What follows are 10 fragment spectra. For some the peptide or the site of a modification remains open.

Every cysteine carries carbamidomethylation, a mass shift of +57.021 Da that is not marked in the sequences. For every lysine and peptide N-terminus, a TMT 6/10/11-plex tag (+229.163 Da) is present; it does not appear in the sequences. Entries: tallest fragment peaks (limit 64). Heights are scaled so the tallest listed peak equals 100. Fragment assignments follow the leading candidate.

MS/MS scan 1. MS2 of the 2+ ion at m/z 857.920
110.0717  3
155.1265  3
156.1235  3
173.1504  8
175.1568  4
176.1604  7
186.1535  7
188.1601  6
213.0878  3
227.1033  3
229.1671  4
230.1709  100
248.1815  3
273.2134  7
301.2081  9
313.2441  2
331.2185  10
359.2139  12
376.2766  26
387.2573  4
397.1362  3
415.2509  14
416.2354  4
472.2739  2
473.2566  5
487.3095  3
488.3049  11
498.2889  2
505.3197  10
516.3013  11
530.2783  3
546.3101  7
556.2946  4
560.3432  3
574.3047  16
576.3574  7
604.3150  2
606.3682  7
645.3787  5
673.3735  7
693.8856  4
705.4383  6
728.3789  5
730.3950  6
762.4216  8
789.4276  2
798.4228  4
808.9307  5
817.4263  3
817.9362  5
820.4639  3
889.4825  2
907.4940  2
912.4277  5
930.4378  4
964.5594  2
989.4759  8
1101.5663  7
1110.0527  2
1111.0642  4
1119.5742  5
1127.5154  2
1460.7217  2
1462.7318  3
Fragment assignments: 376.2766 = y1 +K; 505.3197 = y2 +E; 606.3682 = y3 +T; 705.4383 = y4 +V; 820.4639 = y5 +D; 301.2081 = b1 +A; 415.2509 = b2 +N; 516.3013 = b3 +T; 728.3789 = b5 +PD; 487.3095 = y2-H2O; 889.4825 = y6-H3PO4; 1101.5663 = y8-H3PO4; 498.2889 = b3-H2O; 912.4277 = b7-H3PO4; 273.2134 = a1; 387.2573 = a2; 488.3049 = a3; 808.9307 = parent-H3PO4(2+); 230.1709 = tag ion
Shortlist:
#1 ANTPDS(+79.97)DVTEK [95%]

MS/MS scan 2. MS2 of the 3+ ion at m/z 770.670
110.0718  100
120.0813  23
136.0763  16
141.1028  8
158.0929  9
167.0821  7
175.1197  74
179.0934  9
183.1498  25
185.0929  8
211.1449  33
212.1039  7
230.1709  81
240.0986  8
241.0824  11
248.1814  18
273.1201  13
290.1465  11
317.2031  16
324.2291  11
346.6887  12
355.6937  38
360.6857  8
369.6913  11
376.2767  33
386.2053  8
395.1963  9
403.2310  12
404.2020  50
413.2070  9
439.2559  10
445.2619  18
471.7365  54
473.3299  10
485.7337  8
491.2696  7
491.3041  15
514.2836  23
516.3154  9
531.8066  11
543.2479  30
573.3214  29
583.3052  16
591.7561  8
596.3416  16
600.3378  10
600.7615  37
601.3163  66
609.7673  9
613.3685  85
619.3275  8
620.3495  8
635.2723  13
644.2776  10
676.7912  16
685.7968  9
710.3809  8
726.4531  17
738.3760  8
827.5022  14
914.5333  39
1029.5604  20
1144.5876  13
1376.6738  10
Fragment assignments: 175.1197 = y1 +R; 290.1465 = y2 +D; 403.2310 = y3 +I; 516.3154 = y4 +L; 613.3685 = y5 +P; 726.4531 = y6 +L; 827.5022 = y7 +T; 914.5333 = y8 +S; 1029.5604 = y9 +D; 1144.5876 = y10 +D; 317.2031 = b1 +S; 445.2619 = b2 +Q; 158.0929 = y1-NH3; 273.1201 = y2-NH3; 386.2053 = y3-NH3; 596.3416 = y5-NH3; 1376.6738 = y12-H3PO4; 514.2836 = b3-H3PO4; 601.3163 = b4-H3PO4; 738.3760 = b5-H3PO4; 369.6913 = b5-H3PO4(2+); 183.1498 = int LP-CO; 211.1449 = int LP; 324.2291 = int LPL; 439.2559 = int PLID; 110.0718 = imm(H); 136.0763 = imm(Y); 230.1709 = tag ion
Shortlist:
#1 SQS(+79.97)SHS(+79.97)YDDSTLPLIDR [50%]
#2 SQS(+79.97)SHSY(+79.97)DDSTLPLIDR [25%]
#3 SQSS(+79.97)HS(+79.97)YDDSTLPLIDR [10%]
#4 SQSS(+79.97)HSY(+79.97)DDSTLPLIDR [5%]

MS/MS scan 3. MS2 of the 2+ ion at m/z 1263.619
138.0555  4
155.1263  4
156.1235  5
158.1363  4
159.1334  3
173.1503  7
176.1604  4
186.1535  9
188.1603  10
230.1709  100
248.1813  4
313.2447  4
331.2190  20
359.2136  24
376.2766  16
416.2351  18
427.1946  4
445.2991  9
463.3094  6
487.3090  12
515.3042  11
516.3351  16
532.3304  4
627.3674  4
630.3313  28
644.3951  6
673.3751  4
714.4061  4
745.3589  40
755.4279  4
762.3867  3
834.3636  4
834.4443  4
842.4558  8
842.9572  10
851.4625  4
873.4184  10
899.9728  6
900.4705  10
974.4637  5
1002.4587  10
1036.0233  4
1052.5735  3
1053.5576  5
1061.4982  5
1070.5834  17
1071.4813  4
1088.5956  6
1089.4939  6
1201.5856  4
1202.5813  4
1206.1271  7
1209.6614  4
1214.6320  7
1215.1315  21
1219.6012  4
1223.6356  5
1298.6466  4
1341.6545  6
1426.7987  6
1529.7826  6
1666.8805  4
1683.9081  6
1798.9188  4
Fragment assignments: 376.2766 = y1 +K; 359.2136 = b1 +E; 416.2351 = b2 +G; 515.3042 = b3 +V; 630.3313 = b4 +D; 745.3589 = b5 +D; 873.4184 = b6 +Q; 1002.4587 = b7 +E; 1089.4939 = b8 +S; 1202.5813 = b9 +L; 445.2991 = y2-H3PO4; 516.3351 = y3-H3PO4; 644.3951 = y4-H3PO4; 1070.5834 = y8-H3PO4; 1426.7987 = y11-H3PO4; 1683.9081 = y13-H3PO4; 842.4558 = y13-H3PO4(2+); 1798.9188 = y14-H3PO4; 899.9728 = y14-H3PO4(2+); 1341.6545 = b10-NH3; 331.2190 = a1; 487.3090 = a3; 974.4637 = a7; 1061.4982 = a8; 1214.6320 = parent-H3PO4(2+); 427.1946 = int PSNQ; 230.1709 = tag ion; 842.9572 = y13-H3PO4(2+) 13C; 900.4705 = y14-H3PO4(2+) 13C
Shortlist:
#1 EGVDDQESLRPSNQQAS(+79.97)K [85%]
#2 EGVDDQESLRPS(+79.97)NQQASK [10%]

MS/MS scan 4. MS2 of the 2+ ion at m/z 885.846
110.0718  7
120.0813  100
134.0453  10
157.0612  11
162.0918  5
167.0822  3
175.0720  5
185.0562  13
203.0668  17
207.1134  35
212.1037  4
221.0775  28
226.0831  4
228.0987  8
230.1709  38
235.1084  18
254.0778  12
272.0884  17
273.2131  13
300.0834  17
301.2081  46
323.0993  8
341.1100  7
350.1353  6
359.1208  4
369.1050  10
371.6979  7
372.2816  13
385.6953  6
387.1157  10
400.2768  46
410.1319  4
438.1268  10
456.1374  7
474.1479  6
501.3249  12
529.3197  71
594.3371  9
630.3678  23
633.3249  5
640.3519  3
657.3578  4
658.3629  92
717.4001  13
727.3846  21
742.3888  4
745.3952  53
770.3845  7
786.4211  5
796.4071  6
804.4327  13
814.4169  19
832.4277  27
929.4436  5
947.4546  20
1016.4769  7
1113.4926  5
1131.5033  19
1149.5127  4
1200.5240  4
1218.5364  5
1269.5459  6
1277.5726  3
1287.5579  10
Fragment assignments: 134.0453 = y1 +D; 221.0775 = y2 +S; 301.2081 = b1 +A; 400.2768 = b2 +V; 529.3197 = b3 +E; 658.3629 = b4 +E; 745.3952 = b5 +S; 832.4277 = b6 +S; 947.4546 = b7 +D; 1149.5127 = b9 +SD; 203.0668 = y2-H2O; 350.1353 = y3-H2O; 640.3519 = b4-H2O; 727.3846 = b5-H2O; 814.4169 = b6-H2O; 929.4436 = b7-H2O; 1016.4769 = b8-H2O; 1131.5033 = b9-H2O; 1218.5364 = b10-H3PO4; 273.2131 = a1; 372.2816 = a2; 501.3249 = a3; 630.3678 = a4; 717.4001 = a5; 804.4327 = a6; 157.0612 = int SS-H2O; 175.0720 = int SS; 207.1134 = int SF-CO; 235.1084 = int SF; 120.0813 = imm(F); 230.1709 = tag ion
Shortlist:
#1 AVEESSDSDS(+79.97)SFSD [50%]
#2 AVEESSDSDSS(+79.97)FSD [25%]
#3 AVEESSDS(+79.97)DSSFSD [20%]

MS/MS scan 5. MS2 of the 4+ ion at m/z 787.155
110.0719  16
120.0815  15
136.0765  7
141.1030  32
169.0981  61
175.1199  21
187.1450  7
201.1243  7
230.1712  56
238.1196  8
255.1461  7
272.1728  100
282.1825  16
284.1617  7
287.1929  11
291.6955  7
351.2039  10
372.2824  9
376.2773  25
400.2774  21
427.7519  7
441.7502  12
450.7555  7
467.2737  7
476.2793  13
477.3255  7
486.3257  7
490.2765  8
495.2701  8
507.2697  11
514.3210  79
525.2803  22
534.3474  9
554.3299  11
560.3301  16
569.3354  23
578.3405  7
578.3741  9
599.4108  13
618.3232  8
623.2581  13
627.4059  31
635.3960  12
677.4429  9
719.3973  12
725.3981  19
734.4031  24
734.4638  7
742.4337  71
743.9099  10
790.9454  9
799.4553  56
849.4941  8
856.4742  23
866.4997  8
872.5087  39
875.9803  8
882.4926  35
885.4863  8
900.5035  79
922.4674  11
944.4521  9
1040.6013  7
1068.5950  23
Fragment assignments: no ion series assigned
Shortlist: unidentified

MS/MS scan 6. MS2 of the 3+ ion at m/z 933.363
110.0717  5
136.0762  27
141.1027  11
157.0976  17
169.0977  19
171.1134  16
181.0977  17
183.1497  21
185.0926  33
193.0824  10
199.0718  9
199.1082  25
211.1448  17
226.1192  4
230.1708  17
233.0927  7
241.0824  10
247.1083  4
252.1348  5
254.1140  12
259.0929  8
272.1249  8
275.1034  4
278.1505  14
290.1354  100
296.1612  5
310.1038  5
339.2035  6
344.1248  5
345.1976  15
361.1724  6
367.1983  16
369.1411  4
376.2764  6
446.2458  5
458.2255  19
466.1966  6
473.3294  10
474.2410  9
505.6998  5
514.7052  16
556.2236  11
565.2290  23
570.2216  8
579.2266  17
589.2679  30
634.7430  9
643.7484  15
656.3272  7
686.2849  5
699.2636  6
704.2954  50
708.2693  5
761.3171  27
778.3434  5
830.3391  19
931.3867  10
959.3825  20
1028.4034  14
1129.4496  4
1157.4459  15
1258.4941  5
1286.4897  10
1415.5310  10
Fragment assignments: 193.0824 = y2 +SS; 290.1354 = y3 +P; 361.1724 = y4 +A; 458.2255 = y5 +P; 656.3272 = y7 +PT; 345.1976 = b1 +D; 474.2410 = b2 +E; 589.2679 = b3 +D; 704.2954 = b4 +D; 761.3171 = b5 +G; 272.1249 = y3-H2O; 686.2849 = b4-H2O; 830.3391 = b6-H3PO4; 959.3825 = b7-H3PO4; 446.2458 = a2; 141.1027 = int AP-CO; 157.0976 = int PS-CO; 169.0977 = int AP; 171.1134 = int PT-CO; 181.0977 = int PT-H2O; 183.1497 = int PL-CO; 185.0926 = int PS; 199.1082 = int PT; 211.1448 = int PL; 241.0824 = int EE-H2O; 259.0929 = int EE; 278.1505 = int PTP-H2O; 296.1612 = int PTP; 367.1983 = int PTPA; 136.0762 = imm(Y); 230.1708 = tag ion
Shortlist:
#1 DEDDGS(+79.97)ESEEEYS(+79.97)APLPTPAPSS [30%]
#2 DEDDGS(+79.97)ES(+79.97)EEEYSAPLPTPAPSS [25%]
#3 DEDDGS(+79.97)ESEEEYSAPLPT(+79.97)PAPSS [25%]
#4 DEDDGSES(+79.97)EEEYS(+79.97)APLPTPAPSS [5%]
#5 none of these [15%]

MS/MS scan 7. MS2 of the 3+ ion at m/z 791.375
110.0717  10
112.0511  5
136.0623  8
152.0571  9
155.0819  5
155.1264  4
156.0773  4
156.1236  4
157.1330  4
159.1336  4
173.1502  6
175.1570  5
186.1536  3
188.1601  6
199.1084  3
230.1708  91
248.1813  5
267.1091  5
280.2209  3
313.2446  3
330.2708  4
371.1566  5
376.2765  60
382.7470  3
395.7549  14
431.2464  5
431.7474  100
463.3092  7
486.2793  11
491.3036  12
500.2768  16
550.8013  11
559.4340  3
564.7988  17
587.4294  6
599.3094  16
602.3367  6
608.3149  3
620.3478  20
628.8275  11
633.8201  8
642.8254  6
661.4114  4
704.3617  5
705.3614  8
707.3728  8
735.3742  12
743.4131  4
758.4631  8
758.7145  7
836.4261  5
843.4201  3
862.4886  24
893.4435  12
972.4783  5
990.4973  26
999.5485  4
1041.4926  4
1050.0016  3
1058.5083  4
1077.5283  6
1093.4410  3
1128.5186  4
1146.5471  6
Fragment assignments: 376.2765 = y1 +K; 491.3036 = y2 +D; 620.3478 = y3 +E; 735.3742 = y4 +D; 836.4261 = y5 +T; 893.4435 = y6 +G; 990.4973 = y7 +P; 1077.5283 = y8 +S; 587.4294 = b1 +K; 862.4886 = b3 +CD; 431.7474 = b3(2+); 999.5485 = b4 +H; 500.2768 = b4(2+); 564.7988 = b5(2+) +E; 602.3367 = y3-H2O; 972.4783 = y7-H2O; 1146.5471 = y9-H3PO4; 599.3094 = b6-H3PO4(2+); 642.8254 = b7-H3PO4(2+); 559.4340 = a1; 758.7145 = parent-H3PO4(3+); 155.0819 = int PG; 267.1091 = int HE; 371.1566 = int PGTD; 110.0717 = imm(H); 230.1708 = tag ion
Shortlist:
#1 KCDHES(+79.97)SPGTDEDK [65%]
#2 KCDHESS(+79.97)PGTDEDK [30%]

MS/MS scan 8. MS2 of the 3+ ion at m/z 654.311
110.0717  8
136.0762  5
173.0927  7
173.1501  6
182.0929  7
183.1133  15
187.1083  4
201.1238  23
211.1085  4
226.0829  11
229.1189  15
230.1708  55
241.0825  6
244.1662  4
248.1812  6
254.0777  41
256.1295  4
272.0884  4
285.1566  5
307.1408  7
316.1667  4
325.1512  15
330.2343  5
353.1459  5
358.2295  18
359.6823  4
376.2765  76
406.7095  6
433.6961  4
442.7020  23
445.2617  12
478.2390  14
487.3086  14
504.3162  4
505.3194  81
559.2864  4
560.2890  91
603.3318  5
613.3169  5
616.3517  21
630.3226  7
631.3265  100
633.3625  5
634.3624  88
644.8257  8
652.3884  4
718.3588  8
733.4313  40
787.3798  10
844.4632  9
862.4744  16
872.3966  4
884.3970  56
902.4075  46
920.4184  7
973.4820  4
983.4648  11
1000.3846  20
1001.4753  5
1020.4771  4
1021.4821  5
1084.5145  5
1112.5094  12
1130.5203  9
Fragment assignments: 376.2765 = y1 +K; 505.3194 = y2 +E; 634.3624 = y3 +E; 733.4313 = y4 +V; 862.4744 = y5 +E; 358.2295 = b1 +Q; 445.2617 = b2 +S; 560.2890 = b3 +N(+0.98); 631.3265 = b4 +A; 718.3588 = b5 +S; 1000.3846 = b7 +S(+79.97)D; 487.3086 = y2-H2O; 616.3517 = y3-H2O; 844.4632 = y5-H2O; 613.3169 = b4-H2O; 787.3798 = b6-H3PO4; 902.4075 = b7-H3PO4; 1001.4753 = b8-H3PO4; 1130.5203 = b9-H3PO4; 330.2343 = a1; 603.3318 = a4; 201.1238 = int VE-CO; 211.1085 = int VE-H2O; 229.1189 = int VE; 230.1708 = tag ion
Shortlist:
#1 QSN(+0.98)ASS(+79.97)DVEVEEK [95%]
#2 QSN(+0.98)AS(+79.97)SDVEVEEK [5%]

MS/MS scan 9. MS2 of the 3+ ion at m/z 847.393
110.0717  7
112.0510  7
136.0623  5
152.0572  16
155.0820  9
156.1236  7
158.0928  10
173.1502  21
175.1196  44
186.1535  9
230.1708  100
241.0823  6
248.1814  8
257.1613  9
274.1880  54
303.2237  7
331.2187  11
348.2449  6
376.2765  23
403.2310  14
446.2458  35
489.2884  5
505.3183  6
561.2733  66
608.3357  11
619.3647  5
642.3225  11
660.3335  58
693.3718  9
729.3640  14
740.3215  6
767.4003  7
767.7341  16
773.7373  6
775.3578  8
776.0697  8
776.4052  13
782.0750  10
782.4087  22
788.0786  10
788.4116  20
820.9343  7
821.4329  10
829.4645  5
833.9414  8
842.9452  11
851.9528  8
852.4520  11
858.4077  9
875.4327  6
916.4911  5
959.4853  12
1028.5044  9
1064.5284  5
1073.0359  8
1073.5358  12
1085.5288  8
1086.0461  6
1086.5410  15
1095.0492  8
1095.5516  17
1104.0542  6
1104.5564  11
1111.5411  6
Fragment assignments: 175.1196 = y1 +R; 274.1880 = y2 +V; 403.2310 = y3 +E; 775.3578 = y6 +DQE; 959.4853 = y8 +LA; 331.2187 = b1 +T; 446.2458 = b2 +D; 561.2733 = b3 +D; 158.0928 = y1-NH3; 257.1613 = y2-NH3; 1028.5044 = y9-H3PO4; 729.3640 = b5-H3PO4; 858.4077 = b6-H3PO4; 608.3357 = b7-H3PO4(2+); 303.2237 = a1; 230.1708 = tag ion
Shortlist:
#1 TDDVS(+79.97)EKTS(+79.97)LADQEEVR [90%]
#2 TDDVS(+79.97)EKT(+79.97)SLADQEEVR [5%]

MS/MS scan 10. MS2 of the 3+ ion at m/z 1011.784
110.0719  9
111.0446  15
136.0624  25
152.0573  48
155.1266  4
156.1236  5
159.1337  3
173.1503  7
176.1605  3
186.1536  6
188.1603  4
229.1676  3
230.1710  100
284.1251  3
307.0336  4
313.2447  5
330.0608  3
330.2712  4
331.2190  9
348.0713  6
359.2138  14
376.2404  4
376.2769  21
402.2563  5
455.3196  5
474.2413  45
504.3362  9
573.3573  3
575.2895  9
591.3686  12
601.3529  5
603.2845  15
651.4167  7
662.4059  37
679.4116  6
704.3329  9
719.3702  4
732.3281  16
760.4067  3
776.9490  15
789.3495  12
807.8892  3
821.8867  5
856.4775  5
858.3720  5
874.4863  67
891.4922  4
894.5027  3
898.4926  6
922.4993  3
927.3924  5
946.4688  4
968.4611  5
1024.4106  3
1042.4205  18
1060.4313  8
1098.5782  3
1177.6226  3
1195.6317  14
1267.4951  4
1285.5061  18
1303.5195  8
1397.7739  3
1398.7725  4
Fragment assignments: 376.2769 = y1 +K; 504.3362 = y2 +Q; 591.3686 = y3 +S; 662.4059 = y4 +A; 874.4863 = y6 +PD; 1098.5782 = y8 +SH; 1195.6317 = y9 +P; 776.9490 = y10(2+) +K; 898.4926 = y13(2+) +GAD; 359.2138 = b1 +E; 474.2413 = b2 +D; 603.2845 = b3 +E; 732.3281 = b4 +E; 789.3495 = b5 +G; 573.3573 = y3-H2O; 760.4067 = y5-NH3; 856.4775 = y6-H2O; 1177.6226 = y9-H2O; 858.3720 = b6-H3PO4; 331.2190 = a1; 575.2895 = a3; 704.3329 = a4; 284.1251 = int PDA; 455.3196 = int KP; 601.3529 = int GADK; 679.4116 = int KPSH; 110.0719 = imm(H); 230.1710 = tag ion
Shortlist:
#1 EDEEGS(+79.97)S(+79.97)DGADKPSHPDASQK [98%]

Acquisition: Sample: Mus musculus. Islet proteins digested, TMT labeled, sequential TiO2 enrichment of phosphopeptides and formerly sialylated N-linked glycopeptides; LC-MS/MS on Orbitrap Fusion Lumos and Q Exactive HF.